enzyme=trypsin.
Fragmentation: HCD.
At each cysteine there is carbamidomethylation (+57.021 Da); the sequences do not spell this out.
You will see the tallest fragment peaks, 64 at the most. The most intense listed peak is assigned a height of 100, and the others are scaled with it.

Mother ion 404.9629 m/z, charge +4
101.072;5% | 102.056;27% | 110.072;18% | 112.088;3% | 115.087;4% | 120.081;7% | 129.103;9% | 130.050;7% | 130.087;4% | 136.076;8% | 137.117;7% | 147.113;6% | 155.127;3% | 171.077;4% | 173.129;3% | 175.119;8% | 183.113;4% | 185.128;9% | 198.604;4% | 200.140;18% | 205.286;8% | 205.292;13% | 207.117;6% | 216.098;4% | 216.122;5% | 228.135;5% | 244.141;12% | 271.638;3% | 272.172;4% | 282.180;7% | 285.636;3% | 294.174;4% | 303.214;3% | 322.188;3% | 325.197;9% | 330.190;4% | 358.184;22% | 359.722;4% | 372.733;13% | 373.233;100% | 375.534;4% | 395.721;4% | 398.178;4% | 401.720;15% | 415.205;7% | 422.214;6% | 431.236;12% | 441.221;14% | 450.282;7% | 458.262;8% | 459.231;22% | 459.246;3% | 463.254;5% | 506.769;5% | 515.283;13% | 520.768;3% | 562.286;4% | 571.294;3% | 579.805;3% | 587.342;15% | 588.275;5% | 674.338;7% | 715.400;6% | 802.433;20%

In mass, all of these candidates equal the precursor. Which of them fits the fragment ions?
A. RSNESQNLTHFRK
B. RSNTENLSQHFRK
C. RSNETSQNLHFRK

B (RSNTENLSQHFRK).

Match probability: 0.99
Fragment annotation:
mz,ion
101.072,immonium Q
102.056,immonium E
110.072,immonium H
112.088,immonium R-NH3
120.081,immonium F
129.103,y1-H2O+
130.087,y1-NH3+
147.113,y1+
244.141,b2+
285.636,b5-H2O++
294.174,y4++
303.214,y2+
330.190,a3+
358.184,b3+
401.720,y6++
431.236,a4+
441.221,b4-H2O+
450.282,y3+
458.262,y7++
459.231,b4+
506.769,y8-NH3++
515.283,y8++
571.294,y9-NH3++
579.805,y9++
587.342,y4+
588.275,b5+
715.400,y5+
802.433,y6+